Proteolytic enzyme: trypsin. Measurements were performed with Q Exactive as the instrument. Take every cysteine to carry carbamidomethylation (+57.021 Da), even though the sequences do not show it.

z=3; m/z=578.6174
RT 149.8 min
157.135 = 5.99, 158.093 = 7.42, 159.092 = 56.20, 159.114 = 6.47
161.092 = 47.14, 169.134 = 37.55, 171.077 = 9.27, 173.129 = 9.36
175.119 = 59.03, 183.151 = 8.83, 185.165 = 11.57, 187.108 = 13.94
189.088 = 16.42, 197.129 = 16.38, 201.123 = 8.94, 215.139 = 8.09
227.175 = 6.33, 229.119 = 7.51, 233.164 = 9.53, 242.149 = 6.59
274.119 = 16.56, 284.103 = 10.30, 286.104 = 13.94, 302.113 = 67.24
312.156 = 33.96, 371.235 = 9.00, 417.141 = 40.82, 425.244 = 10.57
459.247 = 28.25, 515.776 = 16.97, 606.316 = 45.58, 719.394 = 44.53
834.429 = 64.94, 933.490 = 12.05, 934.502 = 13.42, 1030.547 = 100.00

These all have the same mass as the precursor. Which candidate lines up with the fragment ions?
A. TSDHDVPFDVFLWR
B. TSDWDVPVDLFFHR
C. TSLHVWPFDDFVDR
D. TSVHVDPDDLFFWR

Answer: B

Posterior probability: 99%
Ion assignments: 175.119 = y1, 459.247 = y3, 606.316 = y4, 719.394 = y5, 834.429 = y6, 933.490 = y7, 1030.547 = y8, 515.776 = y8^2+, 189.088 = b2, 158.093 = y1-NH3, 171.077 = b2-H2O, 286.104 = b3-H2O, 161.092 = a2, 169.134 = internal VP-CO, 197.129 = internal VP, 201.123 = internal DL-CO, 229.119 = internal DL, 274.119 = internal DW-CO, 302.113 = internal DW, 312.156 = internal DVP, 417.141 = internal DWD, 159.092 = immonium W